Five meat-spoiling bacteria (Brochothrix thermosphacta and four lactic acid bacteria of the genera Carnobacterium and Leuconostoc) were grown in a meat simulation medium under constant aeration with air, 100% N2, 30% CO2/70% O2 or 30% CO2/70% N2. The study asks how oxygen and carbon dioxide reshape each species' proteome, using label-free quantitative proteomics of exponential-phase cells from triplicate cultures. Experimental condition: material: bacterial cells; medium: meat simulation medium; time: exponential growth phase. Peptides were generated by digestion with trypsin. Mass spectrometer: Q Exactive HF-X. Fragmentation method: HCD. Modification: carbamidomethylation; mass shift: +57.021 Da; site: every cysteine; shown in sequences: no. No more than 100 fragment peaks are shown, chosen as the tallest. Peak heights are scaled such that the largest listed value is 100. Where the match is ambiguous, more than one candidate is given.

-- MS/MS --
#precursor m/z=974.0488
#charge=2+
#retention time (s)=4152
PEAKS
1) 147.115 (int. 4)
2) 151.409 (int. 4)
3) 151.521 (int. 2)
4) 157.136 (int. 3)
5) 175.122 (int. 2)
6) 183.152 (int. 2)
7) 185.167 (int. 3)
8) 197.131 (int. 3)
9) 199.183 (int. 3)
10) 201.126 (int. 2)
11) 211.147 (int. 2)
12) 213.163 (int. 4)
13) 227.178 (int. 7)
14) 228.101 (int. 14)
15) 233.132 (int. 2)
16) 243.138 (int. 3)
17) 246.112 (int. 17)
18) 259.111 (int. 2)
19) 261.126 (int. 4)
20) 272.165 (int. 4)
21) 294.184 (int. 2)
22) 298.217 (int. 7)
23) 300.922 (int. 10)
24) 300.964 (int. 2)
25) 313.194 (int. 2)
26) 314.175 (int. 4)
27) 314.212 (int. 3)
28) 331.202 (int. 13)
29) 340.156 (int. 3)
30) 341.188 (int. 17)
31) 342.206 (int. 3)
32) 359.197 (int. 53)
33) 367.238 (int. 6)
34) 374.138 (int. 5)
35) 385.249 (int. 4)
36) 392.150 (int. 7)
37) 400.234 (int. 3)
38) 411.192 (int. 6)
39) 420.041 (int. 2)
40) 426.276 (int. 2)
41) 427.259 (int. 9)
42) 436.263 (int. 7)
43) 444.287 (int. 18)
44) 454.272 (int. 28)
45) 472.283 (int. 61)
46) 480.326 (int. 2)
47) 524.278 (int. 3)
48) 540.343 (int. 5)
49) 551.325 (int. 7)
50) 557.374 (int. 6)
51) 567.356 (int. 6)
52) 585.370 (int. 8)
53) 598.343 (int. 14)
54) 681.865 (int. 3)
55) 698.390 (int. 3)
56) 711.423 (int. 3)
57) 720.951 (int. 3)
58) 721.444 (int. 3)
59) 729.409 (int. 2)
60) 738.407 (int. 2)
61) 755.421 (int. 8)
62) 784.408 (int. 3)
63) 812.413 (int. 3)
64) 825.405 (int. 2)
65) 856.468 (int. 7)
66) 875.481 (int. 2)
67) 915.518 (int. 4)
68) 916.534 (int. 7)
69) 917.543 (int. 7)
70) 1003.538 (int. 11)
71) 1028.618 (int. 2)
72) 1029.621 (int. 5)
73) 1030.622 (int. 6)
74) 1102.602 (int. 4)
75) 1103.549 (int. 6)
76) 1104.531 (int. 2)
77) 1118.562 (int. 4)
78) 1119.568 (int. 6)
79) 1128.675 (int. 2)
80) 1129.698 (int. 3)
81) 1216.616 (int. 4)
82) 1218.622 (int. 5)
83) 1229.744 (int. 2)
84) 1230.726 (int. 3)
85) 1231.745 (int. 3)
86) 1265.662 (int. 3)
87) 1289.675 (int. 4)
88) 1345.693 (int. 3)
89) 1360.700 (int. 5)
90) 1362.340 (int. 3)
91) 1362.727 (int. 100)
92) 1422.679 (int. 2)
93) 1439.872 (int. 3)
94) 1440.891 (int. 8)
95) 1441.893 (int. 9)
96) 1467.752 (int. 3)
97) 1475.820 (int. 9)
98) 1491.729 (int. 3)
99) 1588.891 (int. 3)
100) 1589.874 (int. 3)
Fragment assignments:
147.115 → y1
183.152 → int. IP-28
199.183 → int. IL-28
211.147 → int. IP
227.178 → int. IL
228.101 → b3-18
233.132 → int. PY-28
246.112 → b3
261.126 → int. PY
272.165 → int. SAI
298.217 → int. AIL
331.202 → a4
341.188 → b4-18
359.197 → b4
385.249 → int. SAIL
444.287 → a5
454.272 → b5-18
472.283 → b5
551.325 → y4
557.374 → a6
567.356 → b6-18
585.370 → b6
681.865 → y11^2+
698.390 → y5
729.409 → y12-18^2+
738.407 → y12^2+
755.421 → y6
856.468 → y7
1003.538 → y8
1102.602 → y9
1265.662 → y10
1345.693 → y11-17
1362.727 → y11
1475.820 → y12
1588.891 → y13
Peptide call: SSAILIPYVFTGFYQLK - near certain
Formula: C96H143N19O24 | Theoretical neutral mass: 1946.0553 Da | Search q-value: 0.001 | Source protein: Arginine-ornithine antiporter (arcD, A0A7Z8G523) | Protein positions: 369-385 | Organism: Carnobacterium divergens | Measured neutral mass: 1946.083 Da